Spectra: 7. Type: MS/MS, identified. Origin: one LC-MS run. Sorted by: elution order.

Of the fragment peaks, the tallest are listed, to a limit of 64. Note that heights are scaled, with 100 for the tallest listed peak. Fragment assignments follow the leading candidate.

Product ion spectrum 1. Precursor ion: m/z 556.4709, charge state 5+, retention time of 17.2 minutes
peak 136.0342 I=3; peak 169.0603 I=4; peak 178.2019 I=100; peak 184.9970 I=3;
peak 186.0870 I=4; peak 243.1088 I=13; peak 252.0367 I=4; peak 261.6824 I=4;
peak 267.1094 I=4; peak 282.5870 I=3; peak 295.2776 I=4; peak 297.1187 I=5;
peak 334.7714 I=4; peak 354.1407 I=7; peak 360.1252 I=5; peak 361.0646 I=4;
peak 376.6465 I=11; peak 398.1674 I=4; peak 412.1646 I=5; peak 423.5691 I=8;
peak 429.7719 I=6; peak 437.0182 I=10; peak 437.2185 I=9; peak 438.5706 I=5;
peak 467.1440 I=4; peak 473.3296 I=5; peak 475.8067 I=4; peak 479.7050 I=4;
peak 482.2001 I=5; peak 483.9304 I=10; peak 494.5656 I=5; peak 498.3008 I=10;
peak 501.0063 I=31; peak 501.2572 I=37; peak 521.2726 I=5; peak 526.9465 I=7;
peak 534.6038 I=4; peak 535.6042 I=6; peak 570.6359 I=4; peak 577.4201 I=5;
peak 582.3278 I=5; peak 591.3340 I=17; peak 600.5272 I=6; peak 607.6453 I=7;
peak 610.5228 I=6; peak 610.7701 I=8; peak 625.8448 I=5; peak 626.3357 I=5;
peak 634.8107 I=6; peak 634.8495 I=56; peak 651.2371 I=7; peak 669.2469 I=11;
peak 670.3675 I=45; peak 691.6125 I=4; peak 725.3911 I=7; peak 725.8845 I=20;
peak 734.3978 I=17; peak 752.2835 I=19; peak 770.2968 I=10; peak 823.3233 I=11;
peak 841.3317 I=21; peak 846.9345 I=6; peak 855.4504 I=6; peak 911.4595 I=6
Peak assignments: 473.3296 (y2 +PK(tmt)), 429.7719 (y5++ +QTR), 498.3008 (y6++ +H), 591.3340 (y8++ +GE), 634.8495 (y9++ +S), 423.5691 (y9+++), 670.3675 (y10++ +A), 734.3978 (y11++ +Q), 855.4504 (y14++ +GGQ), 570.6359 (y14+++), 267.1094 (b2 +HE), 669.2469 (b6), 770.2968 (b7 +T), 841.3317 (b8 +A), 582.3278 (y8-H2O++), 625.8448 (y9-H2O++), 626.3357 (y9-NH3++), 725.3911 (y11-H2O++), 725.8845 (y11-NH3++), 846.9345 (y14-NH3++), 911.4595 (y15-NH3++), 651.2371 (b6-H2O), 752.2835 (b7-H2O), 376.6465 (b7-H2O++), 823.3233 (b8-H2O), 412.1646 (b8-H2O++), 186.0870 (internal GQ), 243.1088 (internal GGQ)
Candidate peptides:
1. HEEGSETAVEGGQQASGEHQTRPK(tmt)	99%

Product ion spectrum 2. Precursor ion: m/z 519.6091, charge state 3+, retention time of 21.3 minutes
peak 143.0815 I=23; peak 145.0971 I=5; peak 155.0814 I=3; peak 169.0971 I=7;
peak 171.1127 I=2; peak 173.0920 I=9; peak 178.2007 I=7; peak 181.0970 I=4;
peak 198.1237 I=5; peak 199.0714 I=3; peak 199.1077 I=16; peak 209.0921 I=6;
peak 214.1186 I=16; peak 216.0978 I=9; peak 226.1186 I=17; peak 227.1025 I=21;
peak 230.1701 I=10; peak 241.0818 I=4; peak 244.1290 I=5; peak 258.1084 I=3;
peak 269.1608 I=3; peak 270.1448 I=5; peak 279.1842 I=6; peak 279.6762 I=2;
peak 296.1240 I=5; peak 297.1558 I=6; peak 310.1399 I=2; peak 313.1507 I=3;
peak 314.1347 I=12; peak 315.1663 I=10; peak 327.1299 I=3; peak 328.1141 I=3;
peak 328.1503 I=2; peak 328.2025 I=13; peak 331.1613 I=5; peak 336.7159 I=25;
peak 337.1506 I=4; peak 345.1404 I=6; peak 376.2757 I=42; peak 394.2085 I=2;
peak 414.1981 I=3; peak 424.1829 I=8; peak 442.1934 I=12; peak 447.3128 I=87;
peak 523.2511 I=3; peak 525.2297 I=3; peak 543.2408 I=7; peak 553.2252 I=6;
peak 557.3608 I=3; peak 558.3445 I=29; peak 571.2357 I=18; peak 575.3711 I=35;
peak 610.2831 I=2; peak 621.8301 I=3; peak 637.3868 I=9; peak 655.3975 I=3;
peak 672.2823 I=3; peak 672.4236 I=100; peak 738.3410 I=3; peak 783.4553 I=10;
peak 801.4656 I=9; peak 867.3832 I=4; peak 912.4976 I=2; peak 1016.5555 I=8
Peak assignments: 376.2757 (y1 +K(tmt)), 447.3128 (y2 +A), 575.3711 (y3 +Q), 672.4236 (y4 +P), 336.7159 (y4++), 801.4656 (y5 +E), 1016.5555 (y7 +SQ), 621.8301 (y9++ +PE), 143.0815 (b2 +AA), 214.1186 (b3 +A), 315.1663 (b4 +T), 557.3608 (y3-H2O), 558.3445 (y3-NH3), 279.6762 (y3-NH3++), 655.3975 (y4-NH3), 328.2025 (y4-NH3++), 783.4553 (y5-H2O), 912.4976 (y6-NH3), 297.1558 (b4-H2O), 394.2085 (b5-H2O), 523.2511 (b6-H2O), 610.2831 (b7-H2O), 738.3410 (b8-H2O), 867.3832 (b9-H2O), 145.0971 (internal AT-CO), 155.0814 (internal AT-H2O), 171.1127 (internal TP-CO), 173.0920 (internal AT), 181.0970 (internal TP-H2O), 198.1237 (internal PQ-CO), 199.1077 (internal TP), 209.0921 (internal PE-H2O), 216.0978 (internal SQ), 226.1186 (internal PQ), 227.1025 (internal PE), 244.1290 (internal AAT), 258.1084 (internal QE), 270.1448 (internal ATP), 296.1240 (internal PES-H2O), 310.1399 (internal TPE-H2O), 314.1347 (internal PES), 327.1299 (internal ESQ-H2O), 328.1503 (internal TPE), 345.1404 (internal ESQ), 442.1934 (internal PESQ), 571.2357 (internal PESQE), 230.1701 (intact tag)
Candidate peptides:
1. AAATPESQEPQAK(tmt)	99%

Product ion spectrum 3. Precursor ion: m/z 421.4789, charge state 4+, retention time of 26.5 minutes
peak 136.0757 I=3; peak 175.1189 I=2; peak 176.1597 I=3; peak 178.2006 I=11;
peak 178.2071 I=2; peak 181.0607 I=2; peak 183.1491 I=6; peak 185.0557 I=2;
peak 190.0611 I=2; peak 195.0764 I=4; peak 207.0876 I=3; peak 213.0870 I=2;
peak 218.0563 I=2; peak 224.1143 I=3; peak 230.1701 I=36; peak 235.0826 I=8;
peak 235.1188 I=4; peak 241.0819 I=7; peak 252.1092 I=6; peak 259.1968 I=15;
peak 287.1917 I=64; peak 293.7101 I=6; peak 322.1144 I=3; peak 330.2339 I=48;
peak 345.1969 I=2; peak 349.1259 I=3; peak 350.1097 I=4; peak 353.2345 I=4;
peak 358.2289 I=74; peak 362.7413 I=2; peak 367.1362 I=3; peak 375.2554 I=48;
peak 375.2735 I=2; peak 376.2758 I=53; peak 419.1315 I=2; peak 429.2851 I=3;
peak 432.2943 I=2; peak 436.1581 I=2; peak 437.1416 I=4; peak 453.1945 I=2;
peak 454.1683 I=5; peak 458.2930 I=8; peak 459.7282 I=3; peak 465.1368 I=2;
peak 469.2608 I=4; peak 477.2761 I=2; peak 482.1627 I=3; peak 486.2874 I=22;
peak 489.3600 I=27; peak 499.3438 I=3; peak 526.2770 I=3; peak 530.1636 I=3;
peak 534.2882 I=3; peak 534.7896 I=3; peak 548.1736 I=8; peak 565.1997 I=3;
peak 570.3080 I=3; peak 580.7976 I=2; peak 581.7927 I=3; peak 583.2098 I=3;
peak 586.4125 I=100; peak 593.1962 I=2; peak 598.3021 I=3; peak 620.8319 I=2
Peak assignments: 376.2758 (y1 +K(tmt)), 489.3600 (y2 +L), 586.4125 (y3 +P), 293.7101 (y3++), 534.2882 (y7++), 287.1917 (b1 +(tmt)-G), 358.2289 (b2 +A), 486.2874 (b3 +Q), 469.2608 (b3-NH3), 598.3021 (b4-NH3), 259.1968 (a1), 330.2339 (a2), 458.2930 (a3), 224.1143 (internal NH-CO), 235.1188 (internal HP), 252.1092 (internal NH), 367.1362 (internal DNH), 482.1627 (internal DDNH), 230.1701 (intact tag), 534.7896 (y7++ isotope)
Candidate peptides:
1. (tmt)-GAQEDDNHPLK(tmt) picked at isotope +1	99%

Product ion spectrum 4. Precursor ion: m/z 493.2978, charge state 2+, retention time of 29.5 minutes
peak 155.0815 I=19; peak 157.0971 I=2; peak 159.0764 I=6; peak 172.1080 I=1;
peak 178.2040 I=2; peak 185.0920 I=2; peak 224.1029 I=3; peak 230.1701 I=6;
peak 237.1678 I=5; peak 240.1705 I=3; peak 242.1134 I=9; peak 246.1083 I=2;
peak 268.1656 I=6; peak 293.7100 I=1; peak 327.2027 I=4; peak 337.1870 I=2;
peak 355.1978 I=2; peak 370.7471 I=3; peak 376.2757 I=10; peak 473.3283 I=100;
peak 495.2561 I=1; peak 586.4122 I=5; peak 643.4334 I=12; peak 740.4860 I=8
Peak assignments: 376.2757 (y1 +K(tmt)), 473.3283 (y2 +P), 586.4122 (y3 +L), 643.4334 (y4 +G), 740.4860 (y5 +P), 370.7471 (y5++), 159.0764 (b2 +SA), 246.1083 (b3 +S), 495.2561 (b6-H2O), 155.0815 (internal PG), 157.0971 (internal SP-CO), 185.0920 (internal SP), 224.1029 (internal SPG-H2O), 242.1134 (internal SPG), 268.1656 (internal PGL), 355.1978 (internal SPGL), 230.1701 (intact tag)
Candidate peptides:
1. SASPGLPK(tmt)	99%

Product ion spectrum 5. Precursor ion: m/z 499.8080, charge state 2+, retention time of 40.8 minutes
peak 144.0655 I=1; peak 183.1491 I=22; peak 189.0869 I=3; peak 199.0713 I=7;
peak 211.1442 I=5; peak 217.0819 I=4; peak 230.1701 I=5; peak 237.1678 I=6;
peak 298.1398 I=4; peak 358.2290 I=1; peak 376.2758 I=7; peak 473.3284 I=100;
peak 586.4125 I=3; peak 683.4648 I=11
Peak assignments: 376.2758 (y1 +K(tmt)), 473.3284 (y2 +P), 586.4125 (y3 +I), 683.4648 (y4 +P), 217.0819 (b2 +DT), 199.0713 (b2-H2O), 298.1398 (b3-H2O), 189.0869 (a2), 183.1491 (internal PI-CO), 211.1442 (internal PI), 230.1701 (intact tag)
Candidate peptides:
1. DTVPIPK(tmt)	99%

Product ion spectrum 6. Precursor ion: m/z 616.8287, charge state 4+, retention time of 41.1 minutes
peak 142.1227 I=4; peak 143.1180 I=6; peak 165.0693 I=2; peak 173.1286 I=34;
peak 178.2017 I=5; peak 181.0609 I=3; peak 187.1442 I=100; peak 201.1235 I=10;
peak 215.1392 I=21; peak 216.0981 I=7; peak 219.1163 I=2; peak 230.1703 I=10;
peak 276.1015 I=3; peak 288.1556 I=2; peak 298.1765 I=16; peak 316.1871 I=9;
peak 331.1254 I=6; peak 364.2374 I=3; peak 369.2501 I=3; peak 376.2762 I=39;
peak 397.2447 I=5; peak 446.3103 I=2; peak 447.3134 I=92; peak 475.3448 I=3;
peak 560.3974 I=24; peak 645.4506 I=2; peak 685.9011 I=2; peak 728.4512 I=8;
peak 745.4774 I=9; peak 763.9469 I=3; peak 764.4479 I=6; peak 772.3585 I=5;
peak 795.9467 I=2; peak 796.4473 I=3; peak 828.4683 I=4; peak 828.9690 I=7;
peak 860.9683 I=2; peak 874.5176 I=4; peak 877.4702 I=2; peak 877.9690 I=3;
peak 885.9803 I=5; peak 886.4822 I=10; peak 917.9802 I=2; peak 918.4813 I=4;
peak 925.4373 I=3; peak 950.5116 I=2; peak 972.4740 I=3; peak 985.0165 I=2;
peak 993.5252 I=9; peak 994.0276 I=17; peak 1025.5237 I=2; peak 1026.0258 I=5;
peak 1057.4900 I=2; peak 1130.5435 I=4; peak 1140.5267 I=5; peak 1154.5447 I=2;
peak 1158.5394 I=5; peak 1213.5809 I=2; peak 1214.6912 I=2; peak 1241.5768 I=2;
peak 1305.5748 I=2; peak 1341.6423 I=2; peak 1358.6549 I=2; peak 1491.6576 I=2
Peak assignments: 376.2762 (y1 +K(tmt)), 447.3134 (y2 +A), 560.3974 (y3 +L), 745.4774 (y5 +QG), 795.9467 (y13++), 917.9802 (y15++ +DE), 1025.5237 (y17++ +SQ), 215.1392 (b2 +TI), 316.1871 (b3 +T), 728.4512 (y5-NH3), 1214.6912 (y10-CH4SO), 763.9469 (y13-CH4SO++), 885.9803 (y15-CH4SO++), 993.5252 (y17-CH4SO++), 298.1765 (b3-H2O), 397.2447 (b4-H2O), 187.1442 (a2), 173.1286 (internal TV-CO), 201.1235 (internal TV), 216.0981 (internal SQ), 276.1015 (internal M(ox)Q), 288.1556 (internal TVS), 331.1254 (internal SQD), 230.1703 (intact tag), 764.4479 (y13-CH4SO++ isotope), 796.4473 (y13++ isotope), 886.4822 (y15-CH4SO++ isotope), 918.4813 (y15++ isotope), 994.0276 (y17-CH4SO++ isotope)
Candidate peptides:
1. TITVSQDEGVRPSTTM(ox)QGLAK(tmt)	85%
2. TITVSQDEGVRP(ox)STTMQGLAK(tmt)	5%

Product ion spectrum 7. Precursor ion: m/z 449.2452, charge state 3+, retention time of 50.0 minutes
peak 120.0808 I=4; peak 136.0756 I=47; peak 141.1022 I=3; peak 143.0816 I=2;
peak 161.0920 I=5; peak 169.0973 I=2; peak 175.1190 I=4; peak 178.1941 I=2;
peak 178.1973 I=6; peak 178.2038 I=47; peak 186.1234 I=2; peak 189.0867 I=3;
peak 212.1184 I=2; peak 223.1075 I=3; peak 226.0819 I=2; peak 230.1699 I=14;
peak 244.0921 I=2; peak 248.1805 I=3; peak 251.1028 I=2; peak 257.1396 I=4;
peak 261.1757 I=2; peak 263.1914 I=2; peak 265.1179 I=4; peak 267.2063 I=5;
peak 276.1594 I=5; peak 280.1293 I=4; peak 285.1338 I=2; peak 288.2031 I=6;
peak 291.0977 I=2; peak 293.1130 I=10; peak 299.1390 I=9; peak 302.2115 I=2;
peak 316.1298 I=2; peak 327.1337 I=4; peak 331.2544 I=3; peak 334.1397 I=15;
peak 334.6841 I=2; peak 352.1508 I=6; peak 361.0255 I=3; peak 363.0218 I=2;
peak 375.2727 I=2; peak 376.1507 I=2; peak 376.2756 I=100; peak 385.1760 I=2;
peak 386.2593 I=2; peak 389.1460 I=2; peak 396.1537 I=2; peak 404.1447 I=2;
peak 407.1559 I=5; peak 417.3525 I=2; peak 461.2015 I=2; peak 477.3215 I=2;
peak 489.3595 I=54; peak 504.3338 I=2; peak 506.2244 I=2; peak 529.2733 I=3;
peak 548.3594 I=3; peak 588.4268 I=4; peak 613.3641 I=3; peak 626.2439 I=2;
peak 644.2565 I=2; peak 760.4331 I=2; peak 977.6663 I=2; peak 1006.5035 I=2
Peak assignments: 376.2756 (y1 +K(tmt)), 489.3595 (y2 +I), 588.4268 (y3 +V), 189.0867 (b2 +TS), 352.1508 (b3 +Y), 644.2565 (b5 +YE), 334.1397 (b3-H2O), 626.2439 (b5-H2O), 161.0920 (a2), 223.1075 (internal SY-CO), 226.0819 (internal EN-H2O), 244.0921 (internal EN), 251.1028 (internal SY), 265.1179 (internal YE-CO), 293.1130 (internal YE), 299.1390 (internal YY-CO), 327.1337 (internal YY), 389.1460 (internal YEN-H2O), 407.1559 (internal YEN), 506.2244 (internal YENV), 136.0756 (imm(Y)), 230.1699 (intact tag)
Candidate peptides:
1. TSYYENVIK(tmt)	99%

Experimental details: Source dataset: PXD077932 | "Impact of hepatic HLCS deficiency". Species: Mus musculus. Conditions of this sample: run type: fraction series; material: liver; genotype: Hlcs floxed; time: 24 h fasted; tmt mix: eGFP-injected control and iCre-injected Hlcs liver knockout; fraction: 21. The proteins underwent trypsin digestion. The instrument in this experiment was Orbitrap Fusion Lumos; ions were fragmented by HCD.